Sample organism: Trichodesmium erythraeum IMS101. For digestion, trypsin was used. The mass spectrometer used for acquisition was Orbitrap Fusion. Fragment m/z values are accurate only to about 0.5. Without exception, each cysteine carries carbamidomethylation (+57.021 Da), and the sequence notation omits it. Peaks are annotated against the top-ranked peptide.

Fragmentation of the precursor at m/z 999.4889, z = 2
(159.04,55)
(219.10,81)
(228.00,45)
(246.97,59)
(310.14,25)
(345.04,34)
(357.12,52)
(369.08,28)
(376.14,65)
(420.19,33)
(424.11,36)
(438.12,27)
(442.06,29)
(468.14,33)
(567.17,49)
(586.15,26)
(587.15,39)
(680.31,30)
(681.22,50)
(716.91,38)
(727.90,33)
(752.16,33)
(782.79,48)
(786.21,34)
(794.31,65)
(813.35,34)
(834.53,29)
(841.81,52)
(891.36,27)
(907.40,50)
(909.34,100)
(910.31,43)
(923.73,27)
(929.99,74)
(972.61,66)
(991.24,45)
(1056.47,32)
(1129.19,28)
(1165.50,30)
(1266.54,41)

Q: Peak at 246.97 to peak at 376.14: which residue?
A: A residue mass of 129.04, that of glutamate (E), matches the observed gap of 129.17.

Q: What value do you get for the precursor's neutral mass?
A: Multiplying (m/z − 1.00728) by 2 gives a neutral mass of 1996.963 Da.

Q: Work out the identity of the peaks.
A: y2 at 310.14; y3 at 438.12; y4 at 567.17; y5 at 680.31; y6 at 794.31; y7 at 907.40; y9 at 1165.50; y10 at 1266.54; b2 at 246.97; b3 at 376.14; y3-H2O at 420.19; b5-NH3 at 586.15; a2 at 219.10

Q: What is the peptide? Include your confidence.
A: FVELNETEELNLEQYK [high, 99%]

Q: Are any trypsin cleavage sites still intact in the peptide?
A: The peptide contains none.

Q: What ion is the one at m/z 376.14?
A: Identity of m/z 376.14: b3 - the first 3 residues (FVE), charge 1+.